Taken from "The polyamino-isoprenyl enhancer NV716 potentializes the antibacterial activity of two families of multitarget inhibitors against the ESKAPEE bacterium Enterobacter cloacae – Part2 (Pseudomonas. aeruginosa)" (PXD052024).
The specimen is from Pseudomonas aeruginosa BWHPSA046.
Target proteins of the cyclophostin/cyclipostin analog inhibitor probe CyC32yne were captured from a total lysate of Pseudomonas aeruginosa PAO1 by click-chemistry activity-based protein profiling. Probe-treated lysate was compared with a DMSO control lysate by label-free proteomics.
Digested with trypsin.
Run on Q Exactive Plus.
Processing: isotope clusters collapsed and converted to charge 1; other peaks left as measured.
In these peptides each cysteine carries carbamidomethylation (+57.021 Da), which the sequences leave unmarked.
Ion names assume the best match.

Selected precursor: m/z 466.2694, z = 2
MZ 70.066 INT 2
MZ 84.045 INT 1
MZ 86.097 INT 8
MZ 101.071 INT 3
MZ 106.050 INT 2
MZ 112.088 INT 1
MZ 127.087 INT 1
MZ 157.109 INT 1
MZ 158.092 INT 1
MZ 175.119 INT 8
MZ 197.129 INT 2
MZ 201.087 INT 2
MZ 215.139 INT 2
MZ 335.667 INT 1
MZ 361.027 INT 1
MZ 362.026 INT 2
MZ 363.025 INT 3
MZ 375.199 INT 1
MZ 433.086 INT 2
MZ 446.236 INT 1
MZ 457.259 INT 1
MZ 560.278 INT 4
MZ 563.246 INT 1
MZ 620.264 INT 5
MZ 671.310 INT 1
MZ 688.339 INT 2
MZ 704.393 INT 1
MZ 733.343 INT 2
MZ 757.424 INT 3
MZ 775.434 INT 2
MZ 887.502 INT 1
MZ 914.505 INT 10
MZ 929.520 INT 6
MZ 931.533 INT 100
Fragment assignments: 84.045 immonium E-H2O; 86.097 immonium L/I; 112.088 immonium R-NH3; 157.109 y1-H2O; 158.092 y1-NH3; 175.119 y1; 457.259 p-H2O++; 704.393 y6; 757.424 b7; 775.434 y7; 931.533 p
Peptide call: RAISVTER (90%)
Molecular formula: C38H70N14O13; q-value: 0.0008; Precursor neutral mass: 930.524 Da; Order not shown by the fragments: I3-E7